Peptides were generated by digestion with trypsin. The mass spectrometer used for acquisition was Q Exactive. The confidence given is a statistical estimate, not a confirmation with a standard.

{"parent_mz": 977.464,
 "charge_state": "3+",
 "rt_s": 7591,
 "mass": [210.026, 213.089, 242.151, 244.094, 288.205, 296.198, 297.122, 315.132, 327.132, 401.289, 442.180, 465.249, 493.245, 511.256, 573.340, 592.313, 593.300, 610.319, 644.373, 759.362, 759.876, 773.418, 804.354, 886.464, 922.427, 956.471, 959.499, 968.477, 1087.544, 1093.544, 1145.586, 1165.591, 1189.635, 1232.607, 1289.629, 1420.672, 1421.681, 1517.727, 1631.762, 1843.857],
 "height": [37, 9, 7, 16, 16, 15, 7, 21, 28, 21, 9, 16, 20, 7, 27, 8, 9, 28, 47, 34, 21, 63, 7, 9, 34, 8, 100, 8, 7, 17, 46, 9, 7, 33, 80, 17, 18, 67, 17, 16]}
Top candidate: ENAPVVYLSNPDNPMGSWWEAGDILR - 0.99
Modifications: none; Molecular formula: C131H192N34O41S; Share of listed intensity explained: 86%
What each peak is:
* 213.09 = internal PD
* 244.09 = b2+
* 288.21 = y2+
* 296.20 = internal PVV
* 297.12 = b3-H2O+
* 315.13 = b3+
* 327.13 = internal NPD
* 401.29 = y3+
* 493.25 = b5-H2O+
* 511.26 = b5+
* 573.34 = y5+
* 592.31 = b6-H2O+
* 593.30 = b6-NH3+
* 610.32 = b6+
* 644.37 = y6+
* 759.36 = y13++
* 773.42 = y7+
* 886.46 = b8+
* 922.43 = y16++
* 956.47 = b9-NH3+
* 959.50 = y8+
* 1087.54 = b10+
* 1145.59 = y9+
* 1232.61 = y10+
* 1289.63 = y11+
* 1420.67 = y12+
* 1421.68 = y12+ M+1
* 1517.73 = y13+
* 1631.76 = y14+
* 1843.86 = y16+